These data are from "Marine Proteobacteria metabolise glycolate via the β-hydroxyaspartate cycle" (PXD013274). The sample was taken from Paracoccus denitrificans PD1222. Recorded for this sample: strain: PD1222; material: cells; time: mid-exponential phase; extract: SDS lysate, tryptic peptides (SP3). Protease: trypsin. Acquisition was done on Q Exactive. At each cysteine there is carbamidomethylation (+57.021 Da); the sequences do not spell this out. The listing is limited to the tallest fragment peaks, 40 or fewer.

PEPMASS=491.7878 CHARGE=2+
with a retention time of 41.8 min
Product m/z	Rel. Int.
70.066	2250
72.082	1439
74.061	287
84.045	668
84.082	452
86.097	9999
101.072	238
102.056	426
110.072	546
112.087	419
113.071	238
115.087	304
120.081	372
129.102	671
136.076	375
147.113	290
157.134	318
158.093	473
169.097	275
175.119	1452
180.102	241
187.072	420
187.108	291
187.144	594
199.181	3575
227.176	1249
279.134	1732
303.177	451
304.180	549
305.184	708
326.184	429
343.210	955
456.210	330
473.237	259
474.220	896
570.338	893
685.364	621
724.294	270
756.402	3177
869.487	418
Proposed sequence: LLADNLPAR
Confidence: 99%
Formula: C43H75N13O13
Calculated mass: 981.5607 Da
Mass error: +0.3 ppm
Matched intensity: 67%
Backbone bonds with an ion: 6 of 8
From protein: AMP-dependent synthetase and ligase (Pden_1292, A1B1K3)
Protein's organism: Paracoccus denitrificans
Order not fixed by the main ion series: N5-L6, P7-A8
Assignments:
70.066	Imm-P
86.097	Imm-L/I
112.087	Imm-R-NH3
158.093	y1-NH3
169.097	int PA
175.119	y1
187.072	int AD
199.181	a2
227.176	b2
326.184	y3-NH3
343.210	y3
570.338	y5
685.364	y6
756.402	y7
869.487	y8